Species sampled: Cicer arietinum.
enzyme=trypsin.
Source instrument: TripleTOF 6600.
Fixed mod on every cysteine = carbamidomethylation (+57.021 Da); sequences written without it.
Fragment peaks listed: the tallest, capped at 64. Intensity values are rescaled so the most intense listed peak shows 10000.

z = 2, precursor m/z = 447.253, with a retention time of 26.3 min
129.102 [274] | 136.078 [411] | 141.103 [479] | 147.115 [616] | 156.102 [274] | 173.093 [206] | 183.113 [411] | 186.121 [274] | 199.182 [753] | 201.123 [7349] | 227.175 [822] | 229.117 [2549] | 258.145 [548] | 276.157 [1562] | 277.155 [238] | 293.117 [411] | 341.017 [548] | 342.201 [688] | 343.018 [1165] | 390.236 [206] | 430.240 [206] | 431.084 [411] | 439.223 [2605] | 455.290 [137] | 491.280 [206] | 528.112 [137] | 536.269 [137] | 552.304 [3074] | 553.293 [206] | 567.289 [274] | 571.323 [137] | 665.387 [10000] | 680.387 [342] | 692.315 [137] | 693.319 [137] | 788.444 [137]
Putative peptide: DILIYEK
Confidence: 99%
Calculated monoisotopic mass: 892.4906 Da; Bond coverage: 5 of 6; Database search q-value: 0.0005; Protein: phosphoethanolamine N-methyltransferase (LOC101492157, A0A1S2Z096); Protein positions: 256-262; Residues whose order the peaks leave open: D1-I2
Marked peaks:
- 129.102: y1-18
- 136.078: Y immonium
- 147.115: y1
- 199.182: internal IL-28
- 201.123: a2
- 227.175: internal IL
- 229.117: b2
- 258.145: y2-18
- 276.157: y2
- 277.155: internal IY
- 293.117: internal YE
- 342.201: b3
- 439.223: y3
- 455.290: b4
- 552.304: y4
- 665.387: y5